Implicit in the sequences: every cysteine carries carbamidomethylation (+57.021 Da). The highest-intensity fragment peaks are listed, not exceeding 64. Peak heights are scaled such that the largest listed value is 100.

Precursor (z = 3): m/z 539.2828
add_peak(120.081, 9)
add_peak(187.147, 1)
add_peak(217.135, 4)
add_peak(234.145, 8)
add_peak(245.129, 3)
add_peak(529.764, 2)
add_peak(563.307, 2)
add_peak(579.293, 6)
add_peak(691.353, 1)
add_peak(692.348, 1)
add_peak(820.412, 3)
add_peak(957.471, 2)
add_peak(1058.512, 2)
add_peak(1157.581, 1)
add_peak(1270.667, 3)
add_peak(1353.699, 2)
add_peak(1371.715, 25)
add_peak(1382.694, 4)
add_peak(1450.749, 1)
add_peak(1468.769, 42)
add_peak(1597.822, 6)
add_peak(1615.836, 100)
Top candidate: FPTLVTHQESLESK
Confidence in the match: 99%
Could also be: -
Mods: none
Molecular formula: C72H114N18O24
Theoretical neutral mass: 1614.8253 Da
Mass error: +0.8 ppm
Order taken from the database: S10-E12, S13-K14
Annotation:
- 120.08: imm(F)
- 217.14: a2+
- 234.15: y2+
- 245.13: b2+
- 529.76: y9++
- 563.31: y5+
- 579.29: y10++
- 692.35: y6+
- 820.41: y7+
- 957.47: y8+
- 1058.51: y9+
- 1157.58: y10+
- 1270.67: y11+
- 1353.70: y12-H2O+
- 1371.72: y12+
- 1382.69: b12+
- 1450.75: y13-H2O+
- 1468.77: y13+
- 1615.84: prec+

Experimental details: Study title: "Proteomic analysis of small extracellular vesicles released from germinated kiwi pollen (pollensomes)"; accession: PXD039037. Species of origin: Actinidia chinensis. Sample details: material: extracellular vesicles from pollen; treatment: germinated pollen; medium: germination medium (10% sucrose, boric acid, calcium nitrate). Digest: trypsin. Instrument for these spectra: TripleTOF 6600.